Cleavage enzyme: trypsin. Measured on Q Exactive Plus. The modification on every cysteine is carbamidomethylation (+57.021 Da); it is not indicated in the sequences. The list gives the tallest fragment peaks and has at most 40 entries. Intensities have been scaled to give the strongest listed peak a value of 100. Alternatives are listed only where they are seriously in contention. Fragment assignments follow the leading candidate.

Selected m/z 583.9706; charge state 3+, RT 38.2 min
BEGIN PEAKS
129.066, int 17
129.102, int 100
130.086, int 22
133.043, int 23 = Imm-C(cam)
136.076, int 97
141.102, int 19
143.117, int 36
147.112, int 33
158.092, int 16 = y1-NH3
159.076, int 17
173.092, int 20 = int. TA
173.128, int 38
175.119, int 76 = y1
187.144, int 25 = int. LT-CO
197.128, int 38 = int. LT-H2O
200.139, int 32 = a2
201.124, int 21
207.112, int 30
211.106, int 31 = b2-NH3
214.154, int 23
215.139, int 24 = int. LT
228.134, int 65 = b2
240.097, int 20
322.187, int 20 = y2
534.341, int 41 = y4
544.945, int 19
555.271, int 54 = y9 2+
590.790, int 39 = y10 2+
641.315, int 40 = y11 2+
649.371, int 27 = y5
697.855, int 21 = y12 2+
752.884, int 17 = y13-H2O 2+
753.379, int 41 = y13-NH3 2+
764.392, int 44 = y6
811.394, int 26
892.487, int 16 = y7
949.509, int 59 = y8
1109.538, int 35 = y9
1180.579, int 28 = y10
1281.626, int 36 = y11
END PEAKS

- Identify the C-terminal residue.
  R, that is, arginine.

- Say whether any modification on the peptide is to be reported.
  None.

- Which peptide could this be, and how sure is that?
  {"VQQLTACGKDDLVFR": 0.99}